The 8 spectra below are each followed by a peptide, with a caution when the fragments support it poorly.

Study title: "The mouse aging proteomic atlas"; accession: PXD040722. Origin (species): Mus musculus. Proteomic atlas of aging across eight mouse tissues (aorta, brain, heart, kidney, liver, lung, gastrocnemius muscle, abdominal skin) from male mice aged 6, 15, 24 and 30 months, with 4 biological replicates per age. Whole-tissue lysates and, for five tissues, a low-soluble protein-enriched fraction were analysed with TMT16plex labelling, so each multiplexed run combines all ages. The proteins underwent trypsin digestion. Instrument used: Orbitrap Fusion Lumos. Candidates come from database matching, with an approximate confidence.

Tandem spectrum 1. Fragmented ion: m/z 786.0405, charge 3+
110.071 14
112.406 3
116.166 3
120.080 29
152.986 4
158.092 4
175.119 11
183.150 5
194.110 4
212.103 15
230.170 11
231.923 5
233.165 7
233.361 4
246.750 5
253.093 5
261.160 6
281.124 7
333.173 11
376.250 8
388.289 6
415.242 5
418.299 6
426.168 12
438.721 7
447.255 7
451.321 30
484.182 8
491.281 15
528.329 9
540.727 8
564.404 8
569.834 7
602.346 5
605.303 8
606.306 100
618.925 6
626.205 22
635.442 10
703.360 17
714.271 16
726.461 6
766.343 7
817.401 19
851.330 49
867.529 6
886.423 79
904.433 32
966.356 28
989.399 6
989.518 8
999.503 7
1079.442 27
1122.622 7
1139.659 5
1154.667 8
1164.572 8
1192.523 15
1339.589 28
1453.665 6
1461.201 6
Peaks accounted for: 175.119 y1 +R | 714.271 y5 | 851.330 y6 +H | 426.168 y6 2+ | 966.356 y7 +D | 1079.442 y8 +I | 1192.523 y9 +L | 1339.589 y10 +F | 376.250 b1 +[+304.2071]-A | 491.281 b2 +D | 606.306 b3 +D | 703.360 b4 +P | 817.401 b5 +N | 904.433 b6 +S | 158.092 y1-NH3 | 626.205 y4-NH3 | 886.423 b6-H2O | 999.503 b7-H2O | 212.103 PN internal | 233.165 IF-CO internal | 253.093 DH internal | 261.160 IF internal | 110.071 H immonium | 120.080 F immonium
Call: [+304.2071]-ADDPNSIFLIDHAW[+31.9898]TC[+45.9877]R (weak, 40%)

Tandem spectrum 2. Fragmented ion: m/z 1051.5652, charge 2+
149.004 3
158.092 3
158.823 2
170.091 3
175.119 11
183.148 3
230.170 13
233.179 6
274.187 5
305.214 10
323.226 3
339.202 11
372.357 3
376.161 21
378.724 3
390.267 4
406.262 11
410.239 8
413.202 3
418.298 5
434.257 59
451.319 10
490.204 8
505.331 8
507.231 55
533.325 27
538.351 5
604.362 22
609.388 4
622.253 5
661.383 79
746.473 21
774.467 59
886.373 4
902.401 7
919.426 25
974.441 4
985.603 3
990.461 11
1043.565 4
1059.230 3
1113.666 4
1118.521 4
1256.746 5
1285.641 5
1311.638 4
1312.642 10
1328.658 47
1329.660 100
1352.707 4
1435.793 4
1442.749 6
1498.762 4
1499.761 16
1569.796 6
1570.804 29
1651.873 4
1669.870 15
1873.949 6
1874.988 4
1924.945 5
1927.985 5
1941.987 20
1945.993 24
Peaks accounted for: 175.119 y1 +R | 507.231 y3 +NW[Dioxidation] | 622.253 y4 +D | 919.426 y7 +PTV | 990.461 y8 +A | 1118.521 y9 +Q | 1328.658 y11 +PL | 1498.762 y13 +GI | 1569.796 y14 +A | 434.257 b1 +[TMTpro]-E | 533.325 b2 +V | 604.362 b3 +A | 661.383 b4 +G | 774.467 b5 +I | 158.092 y1-NH3 | 376.161 y2-NH3 | 490.204 y3-NH3 | 902.401 y7-NH3 | 1311.638 y11-NH3 | 406.262 a1 | 505.331 a2 | 746.473 a5 | 339.202 PLQ internal | 410.239 PLQA internal | 413.202 PTVD internal | 305.214 tag ion
Call: [TMTpro]-EVAGIPLQAPTVDNW[Dioxidation]R (strong, 90%)
Formula: C87[13C]7H149N23[15N]2O29; Intensity explained: 60%; Bond coverage: 11 of 15; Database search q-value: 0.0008

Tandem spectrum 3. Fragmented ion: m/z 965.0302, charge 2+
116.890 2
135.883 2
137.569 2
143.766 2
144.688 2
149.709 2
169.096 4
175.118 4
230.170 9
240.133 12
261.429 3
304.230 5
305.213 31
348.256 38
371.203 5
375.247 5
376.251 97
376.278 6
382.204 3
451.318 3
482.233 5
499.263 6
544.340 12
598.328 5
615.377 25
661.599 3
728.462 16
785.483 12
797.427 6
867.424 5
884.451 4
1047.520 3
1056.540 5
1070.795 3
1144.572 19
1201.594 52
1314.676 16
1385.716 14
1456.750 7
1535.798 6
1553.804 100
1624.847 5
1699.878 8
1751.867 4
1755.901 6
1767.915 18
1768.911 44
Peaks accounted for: 175.118 y1 +R | 371.203 y3 +VD[Dehydrated] | 499.263 y4 +Q | 598.328 y5 +V | 797.427 y7 +QA | 884.451 y8 +S | 1047.520 y9 +Y | 1144.572 y10 +P | 1201.594 y11 +G | 1314.676 y12 +I | 1385.716 y13 +A | 1456.750 y14 +A | 1553.804 y15 +P | 376.251 b1 +[TMTpro]-A | 544.340 b3 +PA | 615.377 b4 +A | 728.462 b5 +I | 785.483 b6 +G | 482.233 y4-NH3 | 867.424 y8-NH3 | 1535.798 y15-H2O | 348.256 a1 | 169.096 PA internal | 240.133 PAA internal | 305.213 tag ion
Call: [TMTpro]-APAAIGPYSQAVQVD[Dehydrated]R (strong, 85%)
Formula: C80[13C]7H138N22[15N]2O25; Intensity explained: 78%; Bond coverage: 13 of 15; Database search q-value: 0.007

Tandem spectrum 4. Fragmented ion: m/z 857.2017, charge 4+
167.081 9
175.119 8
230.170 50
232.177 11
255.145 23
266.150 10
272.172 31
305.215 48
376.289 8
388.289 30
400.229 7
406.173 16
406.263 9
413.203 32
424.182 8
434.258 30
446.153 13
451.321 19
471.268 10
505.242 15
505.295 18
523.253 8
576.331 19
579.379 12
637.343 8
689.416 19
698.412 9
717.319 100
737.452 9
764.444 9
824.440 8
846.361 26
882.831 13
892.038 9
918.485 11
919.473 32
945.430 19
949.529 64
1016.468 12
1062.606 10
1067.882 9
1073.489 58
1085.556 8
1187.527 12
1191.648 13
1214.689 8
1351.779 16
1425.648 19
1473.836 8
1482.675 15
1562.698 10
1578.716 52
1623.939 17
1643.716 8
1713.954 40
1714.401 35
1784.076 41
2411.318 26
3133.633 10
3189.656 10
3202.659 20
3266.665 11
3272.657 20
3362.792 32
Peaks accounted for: 175.119 y1 +R | 272.172 y2 +P | 400.229 y3 +Q | 471.268 y4 +A | 717.319 y6 +PC[+45.9877] | 846.361 y7 +E | 945.430 y8 +V | 1016.468 y9 +A | 1073.489 y10 +G | 1187.527 y11 +N | 434.258 b1 +[+304.2071]-E | 505.295 b2 +A | 576.331 b3 +A | 689.416 b4 +L | 919.473 b6 +N[+0.9840]D | 1351.779 b7 +K[+304.2071] | 1784.076 b8 +K[+304.2071] | 255.145 y2-NH3 | 406.263 a1 | 446.153 PC[+45.9877]AQ internal | 305.215 tag ion
Call: [+304.2071]-EAALN[+0.9840]DK[+304.2071]K[+304.2071]P[+15.9949]GPGMNGAVEPC[+45.9877]AQPR (very weak, 35%) or [+304.2071]-EAALN[+0.9840]DK[+304.2071]K[+304.2071]PGP[+15.9949]GMNGAVEPC[+45.9877]AQPR (very weak, 35%) or [+304.2071]-EAALNDK[+304.2071]K[+304.2071]PGPGM[+15.9949]N[+0.9840]GAVEPC[+45.9877]AQPR (very weak, 10%)
Positional isomers that this scan does not fully resolve.

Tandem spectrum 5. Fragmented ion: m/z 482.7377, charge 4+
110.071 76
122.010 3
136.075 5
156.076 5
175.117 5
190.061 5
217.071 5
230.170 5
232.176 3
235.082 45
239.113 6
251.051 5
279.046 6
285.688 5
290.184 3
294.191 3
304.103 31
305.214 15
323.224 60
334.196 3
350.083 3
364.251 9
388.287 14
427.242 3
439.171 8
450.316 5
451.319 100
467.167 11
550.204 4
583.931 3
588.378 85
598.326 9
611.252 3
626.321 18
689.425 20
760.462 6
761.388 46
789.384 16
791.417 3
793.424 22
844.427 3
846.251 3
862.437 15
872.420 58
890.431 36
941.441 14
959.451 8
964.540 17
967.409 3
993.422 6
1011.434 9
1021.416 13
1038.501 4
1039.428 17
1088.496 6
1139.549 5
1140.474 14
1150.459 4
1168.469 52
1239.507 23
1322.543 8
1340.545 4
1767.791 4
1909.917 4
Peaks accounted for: 451.319 y1 +K[+304.2071] | 588.378 y2 +H | 689.425 y3 +T | 760.462 y4 +A | 1038.501 y6 +C[+45.9877]E | 1139.549 y7 +T | 626.321 b3 +[+304.2071]-HN[-17.0265]S | 789.384 b4 +Y | 890.431 b5 +T | 1039.428 b6 +C[+45.9877] | 1168.469 b7 +E | 1239.507 b8 +A | 1340.545 b9 +T | 872.420 b5-H2O | 1021.416 b6-H2O | 1150.459 b7-H2O | 611.252 b8-H2O 2+ | 1322.543 b9-H2O | 598.326 a3 | 761.388 a4 | 862.437 a5 | 1011.434 a6 | 1140.474 a7 | 239.113 TH internal | 251.051 TC[+45.9877] internal | 279.046 C[+45.9877]E internal | 350.083 C[+45.9877]EA internal | 110.071 H immonium | 136.075 Y immonium | 305.214 tag ion
Call: [+304.2071]-HN[-17.0265]SYTC[+45.9877]EATHK[+304.2071] (weak, 40%)

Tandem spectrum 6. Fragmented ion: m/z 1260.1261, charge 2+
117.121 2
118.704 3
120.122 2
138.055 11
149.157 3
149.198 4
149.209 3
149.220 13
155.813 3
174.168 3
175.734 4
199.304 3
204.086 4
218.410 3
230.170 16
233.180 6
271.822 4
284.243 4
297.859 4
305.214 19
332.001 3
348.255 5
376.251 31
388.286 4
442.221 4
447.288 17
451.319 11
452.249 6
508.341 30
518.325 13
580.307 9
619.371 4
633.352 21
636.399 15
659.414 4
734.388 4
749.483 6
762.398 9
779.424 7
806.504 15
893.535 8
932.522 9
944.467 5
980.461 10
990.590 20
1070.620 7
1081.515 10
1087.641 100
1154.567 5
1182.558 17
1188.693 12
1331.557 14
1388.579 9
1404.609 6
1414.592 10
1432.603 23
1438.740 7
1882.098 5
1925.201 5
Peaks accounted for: 451.319 y1 +K[+304.2071] | 508.341 y2 +G | 636.399 y3 +Q | 749.483 y4 +L | 806.504 y5 +G | 893.535 y6 +S | 990.590 y7 +P | 1087.641 y8 +P | 1188.693 y9 +T | 1438.740 y11 +TC[+45.9877] | 376.251 b1 +[+304.2071]-A | 447.288 b2 +A | 518.325 b3 +A | 633.352 b4 +D | 762.398 b5 +E | 980.461 b6 +W[+31.9898] | 1081.515 b7 +T | 1182.558 b8 +T | 1331.557 b9 +C[+45.9877] | 1432.603 b10 +T | 619.371 y3-NH3 | 1070.620 y8-NH3 | 1414.592 b10-H2O | 348.255 a1 | 1154.567 a8 | 1404.609 a10 | 452.249 PPSGL internal | 580.307 PPSGLQ internal | 305.214 tag ion
Call: [+304.2071]-AAADEW[+31.9898]TTC[+45.9877]TPPSGLQGK[+304.2071] (weak, 40%)

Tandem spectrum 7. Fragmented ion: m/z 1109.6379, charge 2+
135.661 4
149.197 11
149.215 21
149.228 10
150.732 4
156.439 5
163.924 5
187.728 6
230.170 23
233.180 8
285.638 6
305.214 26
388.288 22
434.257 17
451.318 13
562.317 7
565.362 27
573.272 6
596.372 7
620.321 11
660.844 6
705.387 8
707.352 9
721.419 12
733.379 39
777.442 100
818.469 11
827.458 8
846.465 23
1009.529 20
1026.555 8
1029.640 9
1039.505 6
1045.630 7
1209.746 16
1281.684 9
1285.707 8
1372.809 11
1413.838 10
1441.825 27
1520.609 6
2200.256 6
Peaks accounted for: 451.318 y1 +K[TMTpro] | 565.362 y2 +N | 777.442 y4 +PN[Deamidated] | 1209.746 y5 +K[TMTpro] | 1372.809 y6 +Y | 434.257 b1 +[TMTpro]-E | 562.317 b2 +Q | 733.379 b4 +GN | 846.465 b5 +I | 1009.529 b6 +Y | 1441.825 b7 +K[TMTpro] | 721.419 b7 2+ | 827.458 b9 2+ +PN[Deamidated] | 705.387 a4 | 818.469 a5 | 1413.838 a7 | 596.372 YK[TMTpro] internal | 305.214 tag ion
Call: [TMTpro]-EQGNIYK[TMTpro]PN[Deamidated]NK[TMTpro] (strong, 95%)
Formula: C80[13C]21H163N19[15N]6O29; Intensity explained: 64%; Bond coverage: 8 of 10; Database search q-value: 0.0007

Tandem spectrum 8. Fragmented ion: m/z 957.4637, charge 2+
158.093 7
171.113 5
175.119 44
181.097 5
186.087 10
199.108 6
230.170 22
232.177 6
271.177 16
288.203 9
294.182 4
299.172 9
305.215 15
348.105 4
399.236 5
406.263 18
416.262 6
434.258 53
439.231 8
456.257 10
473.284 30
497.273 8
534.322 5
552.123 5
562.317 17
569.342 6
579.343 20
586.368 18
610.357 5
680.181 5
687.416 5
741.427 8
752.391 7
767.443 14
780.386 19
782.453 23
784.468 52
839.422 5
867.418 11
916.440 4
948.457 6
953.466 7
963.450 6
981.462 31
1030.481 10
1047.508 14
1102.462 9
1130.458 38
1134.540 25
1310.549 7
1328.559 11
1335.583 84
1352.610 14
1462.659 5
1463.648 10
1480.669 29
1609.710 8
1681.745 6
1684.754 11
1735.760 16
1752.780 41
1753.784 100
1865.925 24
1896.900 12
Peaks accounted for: 175.119 y1 +R | 288.203 y2 +I | 416.262 y3 +Q | 473.284 y4 +G | 586.368 y5 +I | 687.416 y6 +T | 784.468 y7 +P | 1047.508 y9 +NC[+45.9877] | 1134.540 y10 +S | 1352.610 y11 +W[+31.9898] | 1480.669 y12 +Q | 434.258 b1 +[+304.2071]-E | 562.317 b2 +Q | 780.386 b3 +W[+31.9898] | 867.418 b4 +S | 981.462 b5 +N | 1130.458 b6 +C[+45.9877] | 1328.559 b8 +PT | 158.093 y1-NH3 | 271.177 y2-NH3 | 399.236 y3-NH3 | 456.257 y4-NH3 | 569.342 y5-NH3 | 767.443 y7-NH3 | 916.440 y8-NH3 | 1030.481 y9-NH3 | 1335.583 y11-NH3 | 1462.659 y12-H2O | 1463.648 y12-NH3 | 963.450 b5-H2O | 1310.549 b8-H2O | 1609.710 b11-NH3 | 406.263 a1 | 534.322 a2 | 752.391 a3 | 839.422 a4 | 953.466 a5 | 1102.462 a6 | 948.457 precursor-H2O 2+ | 171.113 IG internal | 181.097 PT-H2O internal | 186.087 GQ internal | 199.108 PT internal | 299.172 IGQ internal | 348.105 C[+45.9877]PT internal | 497.273 PTIGQ internal | 610.357 PTIGQI internal | 305.215 tag ion
Call: [+304.2071]-EQW[+31.9898]SNC[+45.9877]PTIGQIR (weak, 40%)